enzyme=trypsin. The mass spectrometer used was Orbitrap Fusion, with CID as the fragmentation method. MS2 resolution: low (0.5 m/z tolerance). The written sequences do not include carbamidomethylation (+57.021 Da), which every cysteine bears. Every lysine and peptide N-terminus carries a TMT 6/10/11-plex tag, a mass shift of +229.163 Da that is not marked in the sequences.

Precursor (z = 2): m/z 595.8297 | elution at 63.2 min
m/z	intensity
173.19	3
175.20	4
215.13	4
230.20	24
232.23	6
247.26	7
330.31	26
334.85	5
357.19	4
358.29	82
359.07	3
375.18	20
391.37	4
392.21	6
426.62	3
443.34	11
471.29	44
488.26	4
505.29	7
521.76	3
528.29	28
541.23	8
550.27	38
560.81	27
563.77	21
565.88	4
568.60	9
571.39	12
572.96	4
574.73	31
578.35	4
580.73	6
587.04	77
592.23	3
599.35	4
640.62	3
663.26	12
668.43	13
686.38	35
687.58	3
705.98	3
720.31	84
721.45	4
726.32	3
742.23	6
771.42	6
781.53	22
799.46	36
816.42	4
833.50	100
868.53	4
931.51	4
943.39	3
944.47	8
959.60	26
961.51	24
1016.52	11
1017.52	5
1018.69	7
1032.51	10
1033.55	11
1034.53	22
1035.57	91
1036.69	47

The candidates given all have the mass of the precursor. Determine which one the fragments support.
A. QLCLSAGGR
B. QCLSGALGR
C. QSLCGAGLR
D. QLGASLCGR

D - QLGASLCGR. The b and y ions that match come to 9 for A, 7 for B, 4 for C and 16 for D.

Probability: 99%
Matched peaks:
y1: 175.20
y2: 232.23
y3: 392.21
y4: 505.29
y5: 592.23
y6: 663.26
y7: 720.31
y8: 833.50
b1: 358.29
b2: 471.29
b3: 528.29
b4: 599.35
b5: 686.38
b6: 799.46
b7: 959.60
b8: 1016.52
y2-17: 215.13
y3-17: 375.18
y4-17: 488.26
y8-17: 816.42
b5-18: 668.43
b6-18: 781.53
a1: 330.31
a2: 443.34
a4: 571.39
a7: 931.51
prec-18(2+): 587.04
y7 isotope: 721.45
b8 isotope: 1017.52